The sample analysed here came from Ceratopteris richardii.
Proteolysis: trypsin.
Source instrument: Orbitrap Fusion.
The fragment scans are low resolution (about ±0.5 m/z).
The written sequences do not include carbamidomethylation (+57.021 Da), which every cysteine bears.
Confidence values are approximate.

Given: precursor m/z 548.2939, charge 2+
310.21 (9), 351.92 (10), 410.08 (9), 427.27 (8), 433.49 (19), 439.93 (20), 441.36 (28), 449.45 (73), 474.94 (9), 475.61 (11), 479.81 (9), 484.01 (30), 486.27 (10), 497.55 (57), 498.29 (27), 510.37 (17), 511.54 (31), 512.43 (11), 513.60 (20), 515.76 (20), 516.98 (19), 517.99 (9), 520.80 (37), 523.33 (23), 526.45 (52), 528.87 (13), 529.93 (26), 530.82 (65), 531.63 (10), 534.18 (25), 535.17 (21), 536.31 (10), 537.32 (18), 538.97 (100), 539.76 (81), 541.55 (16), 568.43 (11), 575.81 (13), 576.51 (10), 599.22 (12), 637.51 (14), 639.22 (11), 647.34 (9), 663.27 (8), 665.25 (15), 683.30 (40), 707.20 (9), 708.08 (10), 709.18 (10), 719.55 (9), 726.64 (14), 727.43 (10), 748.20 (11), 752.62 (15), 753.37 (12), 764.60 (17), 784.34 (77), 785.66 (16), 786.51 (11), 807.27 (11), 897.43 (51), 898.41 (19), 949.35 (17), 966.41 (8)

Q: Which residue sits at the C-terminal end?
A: Lysine (K)

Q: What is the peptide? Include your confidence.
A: {"TPITDAHAAAK": 0.99}

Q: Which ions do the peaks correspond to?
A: parent-H2O^2 = 538.97; y8 = 784.34; y9^2 = 449.45; y5 or y10^2 = 497.55; y9 = 897.43; y7 = 683.30; y9 M+1 = 898.41; b10 = 949.35; b6 = 599.22; y6 = 568.43; b8 = 807.27